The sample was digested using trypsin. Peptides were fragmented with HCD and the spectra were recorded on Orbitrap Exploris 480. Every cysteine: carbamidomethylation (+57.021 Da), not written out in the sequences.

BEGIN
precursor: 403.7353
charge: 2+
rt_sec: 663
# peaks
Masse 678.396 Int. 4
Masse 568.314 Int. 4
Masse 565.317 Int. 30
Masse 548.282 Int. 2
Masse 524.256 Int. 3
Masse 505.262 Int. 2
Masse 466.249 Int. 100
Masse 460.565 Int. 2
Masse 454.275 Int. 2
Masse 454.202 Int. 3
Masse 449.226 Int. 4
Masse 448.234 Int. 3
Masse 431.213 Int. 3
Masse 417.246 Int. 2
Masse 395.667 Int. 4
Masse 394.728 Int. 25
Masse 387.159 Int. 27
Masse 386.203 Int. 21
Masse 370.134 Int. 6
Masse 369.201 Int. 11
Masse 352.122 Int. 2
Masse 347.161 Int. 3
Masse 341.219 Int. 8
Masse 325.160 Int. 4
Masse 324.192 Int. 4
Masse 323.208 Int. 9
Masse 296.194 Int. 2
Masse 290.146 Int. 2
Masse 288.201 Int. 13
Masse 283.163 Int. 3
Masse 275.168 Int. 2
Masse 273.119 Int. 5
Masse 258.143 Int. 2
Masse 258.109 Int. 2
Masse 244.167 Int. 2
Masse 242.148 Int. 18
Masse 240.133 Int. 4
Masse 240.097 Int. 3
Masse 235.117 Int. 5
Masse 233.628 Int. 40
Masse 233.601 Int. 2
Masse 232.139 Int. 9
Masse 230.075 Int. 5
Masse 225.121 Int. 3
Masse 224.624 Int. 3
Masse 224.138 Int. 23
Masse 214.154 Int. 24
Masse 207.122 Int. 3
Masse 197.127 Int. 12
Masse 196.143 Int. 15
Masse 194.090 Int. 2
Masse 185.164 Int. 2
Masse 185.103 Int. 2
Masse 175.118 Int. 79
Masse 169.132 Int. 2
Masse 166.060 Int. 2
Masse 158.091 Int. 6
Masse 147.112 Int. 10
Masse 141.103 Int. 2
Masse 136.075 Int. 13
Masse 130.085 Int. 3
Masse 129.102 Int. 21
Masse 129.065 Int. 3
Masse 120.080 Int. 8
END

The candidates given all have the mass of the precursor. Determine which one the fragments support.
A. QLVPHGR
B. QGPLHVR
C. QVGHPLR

A, peptide QLVPHGR. Tally of matched b and y ions: 10 for A, 2 for B and 3 for C.

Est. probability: 99%
Ion assignments: y1 at 175.118, y2 at 232.139, y3 at 369.201, y4 at 466.249, y4++ at 233.628, y5 at 565.317, y5++ at 283.163, y6 at 678.396, b2 at 242.148, b3 at 341.219, y1-NH3 at 158.091, y4-NH3 at 449.226, b2-H2O at 224.138, b2-NH3 at 225.121, b3-H2O at 323.208, b3-NH3 at 324.192, a2 at 214.154, p-H2O++ at 394.728, internal VP-CO at 169.132, internal VP at 197.127, internal PH-CO at 207.122, internal PH at 235.117